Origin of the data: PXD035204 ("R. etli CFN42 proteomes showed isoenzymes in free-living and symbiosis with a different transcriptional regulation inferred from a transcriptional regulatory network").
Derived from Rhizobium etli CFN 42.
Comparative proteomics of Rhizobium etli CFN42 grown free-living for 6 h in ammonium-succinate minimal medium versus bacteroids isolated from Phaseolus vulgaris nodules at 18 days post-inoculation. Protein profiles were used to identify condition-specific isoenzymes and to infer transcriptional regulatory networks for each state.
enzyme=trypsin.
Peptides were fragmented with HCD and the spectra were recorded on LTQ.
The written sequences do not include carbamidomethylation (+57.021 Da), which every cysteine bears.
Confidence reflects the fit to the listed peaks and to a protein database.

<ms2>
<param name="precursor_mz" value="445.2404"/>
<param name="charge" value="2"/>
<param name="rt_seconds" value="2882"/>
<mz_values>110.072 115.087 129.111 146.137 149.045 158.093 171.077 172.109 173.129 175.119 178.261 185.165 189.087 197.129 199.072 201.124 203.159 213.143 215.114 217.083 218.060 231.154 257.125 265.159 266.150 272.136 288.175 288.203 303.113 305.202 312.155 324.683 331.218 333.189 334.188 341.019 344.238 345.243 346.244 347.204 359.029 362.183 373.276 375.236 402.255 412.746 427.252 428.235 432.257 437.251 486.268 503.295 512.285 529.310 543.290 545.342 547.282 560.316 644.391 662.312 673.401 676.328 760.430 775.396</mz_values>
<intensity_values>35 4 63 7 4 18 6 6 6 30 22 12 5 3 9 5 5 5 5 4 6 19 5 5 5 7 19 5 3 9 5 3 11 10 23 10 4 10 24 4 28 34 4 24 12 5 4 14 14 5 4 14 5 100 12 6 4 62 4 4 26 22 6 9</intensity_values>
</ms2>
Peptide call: ESLGQSLR
Confidence in the match: confident, 99%
PTMs: none | Formula: C36H64N12O14 | Calculated monoisotopic mass: 888.4665 Da | Precursor mass error: -0.3 ppm | Protein match: Hypothetical conserved protein (RHE_CH03053, Q2K5R6) | Stretches of unproven order: none
Marked peaks:
- y1-NH3, 158.093
- y1, 175.119
- a2, 189.087
- b2-H2O, 199.072
- b2, 217.083
- y2, 288.203
- b3-H2O, 312.155
- y3, 375.236
- y4-NH3, 486.268
- y4, 503.295
- y5-NH3, 543.290
- y5, 560.316
- y6, 673.401
- y7, 760.430